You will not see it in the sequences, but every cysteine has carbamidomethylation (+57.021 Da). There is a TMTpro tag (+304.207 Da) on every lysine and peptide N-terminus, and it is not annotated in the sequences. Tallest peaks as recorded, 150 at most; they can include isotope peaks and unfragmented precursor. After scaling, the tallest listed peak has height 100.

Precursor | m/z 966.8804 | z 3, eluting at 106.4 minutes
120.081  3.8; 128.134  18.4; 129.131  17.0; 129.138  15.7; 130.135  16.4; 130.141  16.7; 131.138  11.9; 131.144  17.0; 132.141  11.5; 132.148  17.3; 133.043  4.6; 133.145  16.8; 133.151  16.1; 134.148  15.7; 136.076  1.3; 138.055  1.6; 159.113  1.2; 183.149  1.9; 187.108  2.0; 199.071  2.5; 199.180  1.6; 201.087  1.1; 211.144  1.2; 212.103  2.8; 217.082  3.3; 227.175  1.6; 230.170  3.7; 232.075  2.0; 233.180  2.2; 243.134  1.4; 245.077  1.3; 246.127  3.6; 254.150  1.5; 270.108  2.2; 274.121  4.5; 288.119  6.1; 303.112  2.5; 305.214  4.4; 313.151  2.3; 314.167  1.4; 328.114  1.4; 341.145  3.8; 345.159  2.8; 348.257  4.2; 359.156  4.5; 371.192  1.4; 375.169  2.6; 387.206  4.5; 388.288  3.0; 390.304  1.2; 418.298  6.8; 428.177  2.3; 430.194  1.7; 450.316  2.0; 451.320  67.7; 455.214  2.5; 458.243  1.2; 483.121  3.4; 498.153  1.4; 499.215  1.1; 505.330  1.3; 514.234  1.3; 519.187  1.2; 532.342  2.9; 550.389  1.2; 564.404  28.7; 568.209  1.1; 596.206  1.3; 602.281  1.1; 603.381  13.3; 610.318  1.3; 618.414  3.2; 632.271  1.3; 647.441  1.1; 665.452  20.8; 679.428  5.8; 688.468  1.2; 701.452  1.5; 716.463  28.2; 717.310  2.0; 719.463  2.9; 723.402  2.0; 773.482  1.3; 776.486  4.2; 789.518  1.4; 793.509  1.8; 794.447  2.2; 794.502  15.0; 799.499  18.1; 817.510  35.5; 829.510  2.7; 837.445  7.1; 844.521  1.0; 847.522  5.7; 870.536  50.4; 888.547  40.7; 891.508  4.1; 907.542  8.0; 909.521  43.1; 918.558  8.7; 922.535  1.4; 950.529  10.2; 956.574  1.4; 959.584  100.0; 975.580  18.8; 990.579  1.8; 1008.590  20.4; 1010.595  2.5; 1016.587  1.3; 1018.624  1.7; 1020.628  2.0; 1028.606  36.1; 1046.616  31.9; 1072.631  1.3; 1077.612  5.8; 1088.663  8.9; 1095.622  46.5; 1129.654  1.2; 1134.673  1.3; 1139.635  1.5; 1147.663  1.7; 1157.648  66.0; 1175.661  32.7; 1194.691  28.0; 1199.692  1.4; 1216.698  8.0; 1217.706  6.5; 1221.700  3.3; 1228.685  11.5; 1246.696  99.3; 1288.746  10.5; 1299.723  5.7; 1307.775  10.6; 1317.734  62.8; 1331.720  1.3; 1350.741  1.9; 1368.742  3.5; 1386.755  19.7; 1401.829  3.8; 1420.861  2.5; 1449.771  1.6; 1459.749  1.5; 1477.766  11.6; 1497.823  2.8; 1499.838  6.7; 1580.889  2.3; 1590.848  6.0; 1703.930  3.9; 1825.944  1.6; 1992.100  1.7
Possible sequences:
#1 ISLTQAGLEALFESNLLDDLK, probability 99%
Mods: only the fixed ones
Chemical formula: C118[13C]14H218N26[15N]4O41
Matched intensity: 27%
Observed mass: 2897.619 Da
Residues the ladder does not order: E9-A10, L17-D18
Annotation:
  120.081 immonium F
  128.134 reporter
  129.131 reporter
  129.138 reporter
  130.135 reporter
  130.141 reporter
  131.138 reporter
  131.144 reporter
  132.141 reporter
  132.148 reporter
  133.145 reporter
  133.151 reporter
  134.148 reporter
  305.214 whole tag
  390.304 a1
  418.298 b1
  451.320 y1
  505.330 b2
  564.404 y2
  618.414 b3
  679.428 y3
  701.452 b4-H2O
  719.463 b4
  829.510 b5-H2O
  847.522 b5
  907.542 y5
  918.558 b6
  975.580 b7
  1020.628 y6
  1088.663 b8
  1134.673 y7
  1199.692 b9-H2O
  1221.700 y8
  1288.746 b10
  1350.741 y9
  1401.829 b11
  1497.823 y10
  1992.100 b16
Likely interfering peptide: INALTAASEAACLIVSVDETIK/3 at m/z 966.54, with b2 532.342, b3 603.381, y3 665.452, b4 716.463, b5 817.510, b6 888.547, y5 909.521, b7 959.584, y6 1008.590, b8 1046.616, y7 1095.622, b9 1175.661, y8 1194.691, b10 1246.696, y9 1307.775, b11 1317.734, y10 1420.861, b12 1477.766, y11 1580.889, b13 1590.848, b14 1703.930

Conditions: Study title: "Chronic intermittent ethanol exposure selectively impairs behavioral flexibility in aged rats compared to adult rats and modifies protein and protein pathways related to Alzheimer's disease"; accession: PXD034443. The sample was taken from Rattus norvegicus. Conditions of this sample: material: hippocampus; time: aged (70 weeks old at start); tmt mix: ethanol gavage and water gavage rats; fraction: 10. For digestion, trypsin was used. Instrument of acquisition: Q Exactive HF.